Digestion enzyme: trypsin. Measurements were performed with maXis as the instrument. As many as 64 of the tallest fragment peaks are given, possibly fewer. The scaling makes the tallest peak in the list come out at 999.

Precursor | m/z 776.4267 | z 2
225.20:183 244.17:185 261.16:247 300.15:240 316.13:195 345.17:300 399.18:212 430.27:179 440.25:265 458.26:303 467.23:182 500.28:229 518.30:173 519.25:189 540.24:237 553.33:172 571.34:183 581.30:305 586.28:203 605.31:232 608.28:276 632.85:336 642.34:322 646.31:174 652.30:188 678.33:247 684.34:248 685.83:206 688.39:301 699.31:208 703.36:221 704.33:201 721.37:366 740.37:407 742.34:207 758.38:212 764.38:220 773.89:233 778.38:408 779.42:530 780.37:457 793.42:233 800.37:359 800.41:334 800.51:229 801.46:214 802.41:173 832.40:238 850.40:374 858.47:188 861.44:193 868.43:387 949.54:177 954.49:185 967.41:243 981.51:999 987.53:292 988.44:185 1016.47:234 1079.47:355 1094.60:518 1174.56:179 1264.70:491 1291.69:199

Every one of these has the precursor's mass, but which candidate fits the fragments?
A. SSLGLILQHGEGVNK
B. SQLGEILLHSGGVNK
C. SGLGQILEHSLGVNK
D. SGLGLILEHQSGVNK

Selected: A, SSLGLILQHGEGVNK. Matching the b and y ions to the spectrum gives 12 for A, 2 for B, 2 for C and 2 for D.

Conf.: 99%
Peak identities:
261.16	y2
345.17	b4
430.27	a5
440.25	b5-18
458.26	b5
553.33	b6-18
571.34	b6
586.28	y6-17
632.85	y12^2
740.37	y7
850.40	y8-18
868.43	y8
949.54	b9
981.51	y9
1094.60	y10
1264.70	y12
1291.69	b13